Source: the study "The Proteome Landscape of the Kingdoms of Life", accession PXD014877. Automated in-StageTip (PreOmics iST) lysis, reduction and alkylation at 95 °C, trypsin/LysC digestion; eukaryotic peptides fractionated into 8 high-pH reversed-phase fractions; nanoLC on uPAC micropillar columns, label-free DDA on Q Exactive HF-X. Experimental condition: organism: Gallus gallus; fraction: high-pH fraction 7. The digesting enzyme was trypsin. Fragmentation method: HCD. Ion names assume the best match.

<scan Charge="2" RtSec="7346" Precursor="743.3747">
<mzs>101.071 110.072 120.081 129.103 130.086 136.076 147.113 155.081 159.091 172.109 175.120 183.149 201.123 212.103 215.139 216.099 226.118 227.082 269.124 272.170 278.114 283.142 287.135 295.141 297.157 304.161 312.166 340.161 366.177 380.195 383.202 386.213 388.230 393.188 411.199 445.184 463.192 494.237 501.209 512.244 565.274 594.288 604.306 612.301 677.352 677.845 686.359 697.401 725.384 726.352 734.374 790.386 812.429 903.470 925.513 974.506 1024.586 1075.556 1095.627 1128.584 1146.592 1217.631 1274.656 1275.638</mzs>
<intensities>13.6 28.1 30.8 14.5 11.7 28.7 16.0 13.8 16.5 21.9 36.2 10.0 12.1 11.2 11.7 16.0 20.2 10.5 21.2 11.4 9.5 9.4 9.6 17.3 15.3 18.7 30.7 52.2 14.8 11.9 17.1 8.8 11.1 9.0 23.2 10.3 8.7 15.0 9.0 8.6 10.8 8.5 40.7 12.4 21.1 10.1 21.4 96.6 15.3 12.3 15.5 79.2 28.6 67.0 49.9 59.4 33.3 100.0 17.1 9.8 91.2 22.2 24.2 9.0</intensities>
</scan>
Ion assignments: 175.120 y1, 388.230 y3, 604.306 y5, 790.386 y6, 903.470 y7, 974.506 y8, 1075.556 y9, 1146.592 y10, 1217.631 y11, 1274.656 y12, 686.359 y13++, 212.103 b3, 269.124 b4, 340.161 b5, 411.199 b6, 512.244 b7, 1128.584 y10-H2O, 677.352 y13-H2O++, 677.845 y13-NH3++, 393.188 b6-H2O, 494.237 b7-H2O, 565.274 b8-H2O, 312.166 a5, 383.202 a6, 734.374 precursor-H2O++, 155.081 GP internal, 226.118 PGA internal, 283.142 GPGA internal, 297.157 PGAA internal, 159.091 imm. W
Potential peptides:
1. GGPGAATALWSEVNR (99%)
Modifications: none | Matched intensity: 58% | Precursor neutral mass: 1484.735 Da | Specificity: one end was not made by the enzyme